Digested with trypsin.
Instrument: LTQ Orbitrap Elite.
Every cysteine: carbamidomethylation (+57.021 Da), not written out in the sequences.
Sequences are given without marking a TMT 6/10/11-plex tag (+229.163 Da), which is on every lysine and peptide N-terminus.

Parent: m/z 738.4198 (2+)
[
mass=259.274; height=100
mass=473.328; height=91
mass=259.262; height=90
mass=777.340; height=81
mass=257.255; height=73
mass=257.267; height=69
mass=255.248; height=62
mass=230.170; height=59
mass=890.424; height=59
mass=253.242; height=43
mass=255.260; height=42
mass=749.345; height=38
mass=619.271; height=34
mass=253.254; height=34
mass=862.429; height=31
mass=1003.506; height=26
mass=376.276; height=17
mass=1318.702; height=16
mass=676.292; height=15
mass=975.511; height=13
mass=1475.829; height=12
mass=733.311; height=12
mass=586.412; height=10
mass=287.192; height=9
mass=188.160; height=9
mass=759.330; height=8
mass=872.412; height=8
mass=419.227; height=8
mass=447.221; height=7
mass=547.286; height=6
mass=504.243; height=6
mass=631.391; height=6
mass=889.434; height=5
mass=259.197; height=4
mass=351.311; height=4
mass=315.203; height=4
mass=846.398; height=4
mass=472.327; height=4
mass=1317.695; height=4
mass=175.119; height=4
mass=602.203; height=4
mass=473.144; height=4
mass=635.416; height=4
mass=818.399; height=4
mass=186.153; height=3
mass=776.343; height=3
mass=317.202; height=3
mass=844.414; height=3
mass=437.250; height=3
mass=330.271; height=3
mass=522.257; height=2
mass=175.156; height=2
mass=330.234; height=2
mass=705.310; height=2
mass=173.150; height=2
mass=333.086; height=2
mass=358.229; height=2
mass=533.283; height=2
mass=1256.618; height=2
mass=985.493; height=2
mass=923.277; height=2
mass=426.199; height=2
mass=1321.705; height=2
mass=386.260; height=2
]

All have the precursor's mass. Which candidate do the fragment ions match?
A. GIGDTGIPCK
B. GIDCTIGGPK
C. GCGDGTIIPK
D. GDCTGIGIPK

C: GCGDGTIIPK. b and y ions matched to peaks: 2 for A, 4 for B, 11 for C and 6 for D.

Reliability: 0.99
Labelled peaks:
230.170  cleaved tag
259.197  a1
287.192  b1
333.086  int(CGD)
376.276  y1
419.227  a2
447.221  b2
473.328  y2
504.243  b3
586.412  y3
619.271  b4
676.292  b5
749.345  a6
759.330  b6-H2O
777.340  b6
862.429  a7
872.412  b7-H2O
890.424  b7
975.511  a8
985.493  b8-H2O
1003.506  b8
1475.829  p